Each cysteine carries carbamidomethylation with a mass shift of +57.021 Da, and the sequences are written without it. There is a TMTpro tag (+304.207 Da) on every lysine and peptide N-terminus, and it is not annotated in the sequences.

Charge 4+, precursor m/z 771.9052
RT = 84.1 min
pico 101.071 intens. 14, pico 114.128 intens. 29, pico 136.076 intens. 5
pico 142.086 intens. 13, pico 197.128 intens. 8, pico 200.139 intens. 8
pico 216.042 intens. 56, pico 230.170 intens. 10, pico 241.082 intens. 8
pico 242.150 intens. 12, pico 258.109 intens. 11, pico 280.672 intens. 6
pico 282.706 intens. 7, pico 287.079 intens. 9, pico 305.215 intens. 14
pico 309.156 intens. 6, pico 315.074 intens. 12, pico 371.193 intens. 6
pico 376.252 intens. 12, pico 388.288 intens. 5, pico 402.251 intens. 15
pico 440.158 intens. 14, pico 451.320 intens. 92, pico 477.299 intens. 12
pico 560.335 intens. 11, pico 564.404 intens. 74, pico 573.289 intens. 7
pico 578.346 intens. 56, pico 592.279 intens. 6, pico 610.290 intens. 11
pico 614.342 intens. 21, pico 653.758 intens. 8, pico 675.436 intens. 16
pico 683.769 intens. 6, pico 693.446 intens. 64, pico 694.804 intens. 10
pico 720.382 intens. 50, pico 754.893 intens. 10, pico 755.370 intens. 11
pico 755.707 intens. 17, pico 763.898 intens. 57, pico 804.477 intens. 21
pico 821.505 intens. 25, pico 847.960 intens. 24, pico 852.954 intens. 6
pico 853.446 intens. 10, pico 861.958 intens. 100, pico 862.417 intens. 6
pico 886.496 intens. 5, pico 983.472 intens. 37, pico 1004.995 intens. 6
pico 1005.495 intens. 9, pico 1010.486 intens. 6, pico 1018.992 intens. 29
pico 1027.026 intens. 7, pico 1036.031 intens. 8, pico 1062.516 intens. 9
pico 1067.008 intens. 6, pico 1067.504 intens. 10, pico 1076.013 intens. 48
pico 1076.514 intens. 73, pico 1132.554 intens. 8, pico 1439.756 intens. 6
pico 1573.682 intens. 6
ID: ATTPPNQGRPDSPVY(ph)ANLQELK, probability 0.99
Mods: phosphorylation on Y15 | Elemental formula: C120[13C]14H217N32[15N]4O44P | Calculated monoisotopic mass: 3083.5938 Da | Mass error: -0.7 ppm | Bond coverage: 16 of 21 | Taxon: Homo sapiens | Precursor neutral mass: 3083.592 Da
Peak identities: y(1) 451.32, y(2) 564.40, y(2)++ 282.71, y(3) 693.45, y(4) 821.51, y(7)++ 560.34, y(15)++ 1036.03, b(1) 376.25, b(2) 477.30, b(3) 578.35, b(6) 886.50, b(9)++ 614.34, b(11) 1439.76, b(11)++ 720.38, b(12)++ 763.90, b(14)++ 861.96, b(15)++ 983.47, b(16)++ 1018.99, b(17)++ 1076.01, b(18)++ 1132.55, y(3)-H2O 675.44, y(4)-NH3 804.48, y(4)-H2O++ 402.25, y(15)-H2O++ 1027.03, b(12)-H2O++ 754.89, b(14)-H2O++ 852.95, b(14)-NH3++ 853.45, b(16)-NH3++ 1010.49, b(17)-H2O++ 1067.01, b(17)-NH3++ 1067.50, internal PV 197.13, internal LQ 242.15, internal QE 258.11, internal Y(ph)A-CO 287.08, internal PPN 309.16, internal Y(ph)A 315.07, internal LQE 371.19, internal PVY(ph) 440.16, imm Q 101.07, imm Y 136.08, imm Y(ph) 216.04, whole tag 305.22, b(17)++ 13C 1076.51

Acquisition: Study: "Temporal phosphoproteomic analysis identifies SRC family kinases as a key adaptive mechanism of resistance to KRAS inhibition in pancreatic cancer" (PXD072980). Taxon: Homo sapiens. The digestion used trypsin. The instrument in this experiment was Orbitrap Exploris 480; ions were fragmented by HCD.